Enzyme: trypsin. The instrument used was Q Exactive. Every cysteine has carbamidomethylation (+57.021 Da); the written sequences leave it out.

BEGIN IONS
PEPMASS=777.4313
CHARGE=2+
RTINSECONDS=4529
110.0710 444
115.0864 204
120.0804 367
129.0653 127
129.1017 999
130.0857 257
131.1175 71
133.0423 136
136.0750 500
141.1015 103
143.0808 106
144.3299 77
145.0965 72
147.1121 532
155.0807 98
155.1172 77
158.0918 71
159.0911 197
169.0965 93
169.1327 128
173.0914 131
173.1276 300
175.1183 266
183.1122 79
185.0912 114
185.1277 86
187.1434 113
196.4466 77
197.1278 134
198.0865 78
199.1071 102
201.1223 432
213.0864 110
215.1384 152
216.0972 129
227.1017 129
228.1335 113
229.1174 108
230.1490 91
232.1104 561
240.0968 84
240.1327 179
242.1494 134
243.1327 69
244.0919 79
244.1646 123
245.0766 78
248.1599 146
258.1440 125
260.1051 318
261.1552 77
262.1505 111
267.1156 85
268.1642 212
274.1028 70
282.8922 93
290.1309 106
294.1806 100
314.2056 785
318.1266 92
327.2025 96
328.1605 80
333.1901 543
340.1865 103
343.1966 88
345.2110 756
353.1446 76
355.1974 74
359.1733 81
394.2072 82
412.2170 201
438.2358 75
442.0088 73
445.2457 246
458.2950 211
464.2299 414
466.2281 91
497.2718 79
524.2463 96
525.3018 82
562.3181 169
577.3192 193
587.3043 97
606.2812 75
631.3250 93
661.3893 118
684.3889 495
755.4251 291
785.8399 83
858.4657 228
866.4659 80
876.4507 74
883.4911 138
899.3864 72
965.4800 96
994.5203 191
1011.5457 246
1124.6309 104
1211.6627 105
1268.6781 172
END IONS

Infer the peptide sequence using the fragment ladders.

Precursor record: m/z 777.4313 | charge 2+ | neutral mass 1552.848 Da.

Series: y; read from: C-terminus; start: water plus a proton (19.018):
y1 147.1121: +128.0943 = K
y2 248.1599: +101.0478 = T
y3 345.2110: +97.0511 = P
y4 458.2950: +113.0840 = L/I
y6 684.3889: +226.0939 = a mass that would fit E + P
y7 755.4251: +71.0362 = A
y8 883.4911: +128.0660 = Q
y9 1011.5457: +128.0546 = Q
y10 1124.6309: +113.0852 = L/I
y11 1211.6627: +87.0318 = S
y12 1268.6781: +57.0154 = G
Taking the last y ion from MH+ leaves 285.18 = residues not identified by this step

From a start of one proton (1.007), the b ions read from the N-terminal end:
b2 173.0914: +172.0841 = a mass that would fit A + T
b4 343.1966: +170.1052 = a mass that would fit A + V, or G + L/I

Between the cleavages of b 173.0914 and y 1268.6781, by the precursor mass: 113.09 = L/I

Together the steps give [172.0841 Da]LGSLQQA[226.0939 Da]LPTK, with each open stretch written as its mass. I and L are not distinguished.

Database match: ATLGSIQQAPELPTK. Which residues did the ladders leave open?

AT weighs 172.085, for the gap of 172.0841.
PE weighs 226.095, for the gap of 226.0939.
The whole peptide comes to 1552.846 Da, against 1552.848 measured.

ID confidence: 0.99
Peak labels:
| m/z | ion |
|---|---|
| 129.1017 | y1-H2O |
| 130.0857 | y1-NH3 |
| 145.0965 | a2 |
| 147.1121 | y1 |
| 155.0807 | b2-H2O |
| 173.0914 | b2 |
| 230.1490 | y2-H2O |
| 240.1327 | int LGS-H2O |
| 248.1599 | y2 |
| 258.1440 | int LGS |
| 268.1642 | b3-H2O |
| 327.2025 | y3-H2O |
| 328.1605 | int QQA |
| 340.1865 | int PEL |
| 343.1966 | b4 |
| 345.2110 | y3 |
| 412.2170 | b5-H2O |
| 458.2950 | y4 |
| 497.2718 | y9-H2O(2+) |
| 525.3018 | b6-H2O |
| 684.3889 | y6 |
| 755.4251 | y7 |
| 866.4659 | y8-NH3 |
| 883.4911 | y8 |
| 994.5203 | y9-NH3 |
| 1011.5457 | y9 |
| 1124.6309 | y10 |
| 1211.6627 | y11 |
| 1268.6781 | y12 |